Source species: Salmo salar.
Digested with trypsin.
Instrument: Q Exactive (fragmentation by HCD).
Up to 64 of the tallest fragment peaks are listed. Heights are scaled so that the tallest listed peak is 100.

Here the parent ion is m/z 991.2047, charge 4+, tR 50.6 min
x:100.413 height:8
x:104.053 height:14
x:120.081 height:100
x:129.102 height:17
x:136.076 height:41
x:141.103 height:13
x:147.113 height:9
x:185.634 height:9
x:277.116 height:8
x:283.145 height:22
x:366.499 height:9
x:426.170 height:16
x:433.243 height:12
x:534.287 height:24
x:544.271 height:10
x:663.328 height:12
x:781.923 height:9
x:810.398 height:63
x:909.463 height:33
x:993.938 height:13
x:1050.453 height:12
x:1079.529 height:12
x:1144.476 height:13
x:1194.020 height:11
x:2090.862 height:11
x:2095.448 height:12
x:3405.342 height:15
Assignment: IWDTIEKHDTGC[Carbamidomethyl]TAGGGADNMGVFYDAGLVFETNTAK (prob. 90%)
Mods: carbamidomethylation on C12; Molecular formula: C172H257N45O59S2; Precursor mass error: -1.0 ppm; Share of listed intensity explained: 70%; Measured neutral mass: 3960.790 Da
What each peak is:
| m/z | ion |
|---|---|
| 120.081 | immonium F |
| 810.398 | y7 |
| 136.076 | immonium Y |
| 909.463 | y8 |
| 534.287 | y5 |
| 129.102 | y1-H2O |
| 104.053 | immonium M |
| 1144.476 | b22^2+ |
| 663.328 | y6 |
| 1050.453 | b20^2+ |
| 433.243 | y4 |
| 1194.020 | b23^2+ |
| 147.113 | y1 |
| 277.116 | internal-FE |